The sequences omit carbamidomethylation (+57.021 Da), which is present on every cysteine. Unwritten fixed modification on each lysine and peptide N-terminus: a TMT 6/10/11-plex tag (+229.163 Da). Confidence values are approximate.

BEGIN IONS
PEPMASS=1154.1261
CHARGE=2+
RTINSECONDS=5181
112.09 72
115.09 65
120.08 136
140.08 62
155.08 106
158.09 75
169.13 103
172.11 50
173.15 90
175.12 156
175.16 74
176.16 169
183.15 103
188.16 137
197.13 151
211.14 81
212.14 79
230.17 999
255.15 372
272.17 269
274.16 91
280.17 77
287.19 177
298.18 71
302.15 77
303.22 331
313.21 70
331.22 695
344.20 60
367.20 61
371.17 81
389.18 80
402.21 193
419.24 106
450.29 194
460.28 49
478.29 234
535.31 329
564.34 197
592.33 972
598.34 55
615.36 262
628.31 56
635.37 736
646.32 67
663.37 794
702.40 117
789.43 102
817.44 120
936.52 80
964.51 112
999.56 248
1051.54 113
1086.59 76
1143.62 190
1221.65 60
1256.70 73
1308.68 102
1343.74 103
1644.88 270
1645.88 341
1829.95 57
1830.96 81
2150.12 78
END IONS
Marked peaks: 175.12 (y1); 272.17 (y2); 419.24 (y3); 615.36 (y5); 702.40 (y6); 789.43 (y7); 999.56 (y9); 1086.59 (y10); 1143.62 (y11); 1256.70 (y12); 1343.74 (y13); 1644.88 (y16); 1829.95 (y19); 331.22 (b1); 478.29 (b2); 535.31 (b3); 592.33 (b4); 663.37 (b5); 817.44 (b7); 964.51 (b8); 1051.54 (b9); 1221.65 (b11); 1308.68 (b12); 158.09 (y1-NH3); 255.15 (y2-NH3); 402.21 (y3-NH3); 598.34 (y5-NH3); 460.28 (b2-H2O); 303.22 (a1); 450.29 (a2); 564.34 (a4); 635.37 (a5); 936.52 (a8); 155.08 (int. PG); 169.13 (int. PV-CO); 183.15 (int. PL-CO); 197.13 (int. PV); 211.14 (int. PL); 280.17 (int. SPL-H2O); 298.18 (int. SPL); 302.15 (int. PGF); 344.20 (int. PVF); 389.18 (int. PGFS); 112.09 (Imm-R-NH3); 120.08 (Imm-F); 230.17 (intact tag); 1645.88 (y16 iso1); 1830.96 (y19 iso1)
Rank 1: TFGGAPGFSLGSPLSSPVFPR, probability 99%
Elemental formula: C105[13C]4H164N25[15N]O29
Mass error: +5.0 ppm
Cleavages seen: 17 of 20
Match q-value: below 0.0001
Organism: Mus musculus
Measured neutral mass: 2306.238 Da
Stretches of unproven order: P6-G7, P13-L14, P17-V18

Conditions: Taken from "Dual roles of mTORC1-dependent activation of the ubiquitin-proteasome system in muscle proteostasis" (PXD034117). Sample species: Mus musculus. Sample conditions: material: skeletal muscle. Enzyme used for proteolysis: trypsin. Instrument = Q Exactive HF.